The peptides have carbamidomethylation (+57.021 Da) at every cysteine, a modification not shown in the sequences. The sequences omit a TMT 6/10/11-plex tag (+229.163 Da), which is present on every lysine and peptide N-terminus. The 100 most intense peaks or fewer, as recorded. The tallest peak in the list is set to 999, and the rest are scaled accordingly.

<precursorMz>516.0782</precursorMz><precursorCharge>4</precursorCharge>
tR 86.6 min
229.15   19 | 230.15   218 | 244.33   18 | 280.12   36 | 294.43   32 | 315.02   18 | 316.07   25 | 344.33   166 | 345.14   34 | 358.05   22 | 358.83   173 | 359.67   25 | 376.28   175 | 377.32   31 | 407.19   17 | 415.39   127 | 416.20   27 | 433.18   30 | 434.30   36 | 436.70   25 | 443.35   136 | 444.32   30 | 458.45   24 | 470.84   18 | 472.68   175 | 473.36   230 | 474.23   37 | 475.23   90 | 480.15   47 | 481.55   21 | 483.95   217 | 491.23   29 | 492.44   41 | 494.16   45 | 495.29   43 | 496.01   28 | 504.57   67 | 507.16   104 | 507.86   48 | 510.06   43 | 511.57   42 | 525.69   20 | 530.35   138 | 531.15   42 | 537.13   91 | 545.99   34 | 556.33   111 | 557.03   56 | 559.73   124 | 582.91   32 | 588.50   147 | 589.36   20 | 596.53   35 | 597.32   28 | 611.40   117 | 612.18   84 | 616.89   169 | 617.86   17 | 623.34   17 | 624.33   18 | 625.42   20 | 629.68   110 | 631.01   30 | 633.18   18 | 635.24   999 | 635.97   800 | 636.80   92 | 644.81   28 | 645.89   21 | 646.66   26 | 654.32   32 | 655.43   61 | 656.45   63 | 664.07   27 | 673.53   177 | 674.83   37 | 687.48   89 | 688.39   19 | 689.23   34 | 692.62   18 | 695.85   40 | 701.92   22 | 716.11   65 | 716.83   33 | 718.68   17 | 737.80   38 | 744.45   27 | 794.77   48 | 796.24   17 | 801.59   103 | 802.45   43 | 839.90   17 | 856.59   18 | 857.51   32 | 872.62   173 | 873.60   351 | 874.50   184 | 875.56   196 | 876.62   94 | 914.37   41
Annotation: y_1+ +K (376.28); y_2+ +P (473.36); y_4++ +LK (472.68); y_5++ +E (537.13); y_7++ +LC (673.53); b_2++ +KE (358.83); b_3++ +L (415.39); b_5++ +CE (559.73); a_3+ (801.59); y_1+ 13C (377.32); y_2+ 13C (474.23)
Proposed sequence: KELCELKPK (very high, 99%)
Modified residues: only the fixed ones; Elemental formula: C82[13C]16H169N17[15N]4O23S; Mass error: -0.1 ppm; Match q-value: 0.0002; Organism: Homo sapiens; Observed mass: 2060.284 Da

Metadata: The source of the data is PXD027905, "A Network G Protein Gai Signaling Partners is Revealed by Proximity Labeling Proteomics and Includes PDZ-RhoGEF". The analysed material came from Homo sapiens. Proteolytic enzyme: trypsin. Peptides were fragmented with CID and the spectra were recorded on Orbitrap Fusion. Fragment tolerance: 0.5 m/z.